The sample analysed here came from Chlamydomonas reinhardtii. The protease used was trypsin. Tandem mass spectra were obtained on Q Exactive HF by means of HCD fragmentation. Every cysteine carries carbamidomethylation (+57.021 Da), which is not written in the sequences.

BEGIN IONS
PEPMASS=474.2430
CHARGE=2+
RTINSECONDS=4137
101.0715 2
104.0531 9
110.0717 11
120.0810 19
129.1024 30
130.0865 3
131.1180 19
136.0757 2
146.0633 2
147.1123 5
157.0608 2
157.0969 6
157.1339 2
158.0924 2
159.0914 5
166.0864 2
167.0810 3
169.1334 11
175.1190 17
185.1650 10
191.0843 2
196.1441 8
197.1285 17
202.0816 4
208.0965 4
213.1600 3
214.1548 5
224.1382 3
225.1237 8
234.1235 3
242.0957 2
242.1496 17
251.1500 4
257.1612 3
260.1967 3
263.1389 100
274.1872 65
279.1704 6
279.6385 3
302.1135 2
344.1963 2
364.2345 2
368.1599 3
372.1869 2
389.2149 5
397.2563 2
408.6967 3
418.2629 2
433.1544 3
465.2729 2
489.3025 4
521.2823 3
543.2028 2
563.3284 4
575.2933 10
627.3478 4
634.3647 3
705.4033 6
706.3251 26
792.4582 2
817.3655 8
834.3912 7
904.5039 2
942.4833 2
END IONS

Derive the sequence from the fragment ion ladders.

Precursor neutral mass is 946.471 Da (m/z 474.2430, charge state 2+).

y ladder as read from the C-terminus, with water plus a proton (19.018) as the base:
y1 175.1190: +156.1012 = R
y2 274.1872: +99.0682 = V
y3 389.2149: +115.0277 = D
y4 575.2933: +186.0784 = W
y6 834.3912: +259.0979 = a gap, perhaps C(+57.02) + V, or M + Q
Step from the last y ion to MH+: 113.09 = L/I

That gives L{259.0979}WDVR; these steps do not settle the rest. L = Leu or Ile.

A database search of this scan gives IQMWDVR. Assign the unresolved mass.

QM weighs 259.099, for the gap of 259.0979.
Whole peptide: calculated 946.469 Da, measured 946.471.

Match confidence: 99%
Labelled peaks:
  101.0715 imm(Q)
  104.0531 imm(M)
  158.0924 y1-NH3+
  159.0914 imm(W)
  175.1190 y1+
  214.1548 a2+
  224.1382 b2-H2O+
  225.1237 b2-NH3+
  242.1496 b2+
  257.1612 y2-NH3+
  274.1872 y2+
  279.6385 y4-NH3++
  372.1869 y3-NH3+
  389.2149 y3+
  408.6967 y6-H2O++
  433.1544 MWD internal
  575.2933 y4+
  817.3655 y6-NH3+
  834.3912 y6+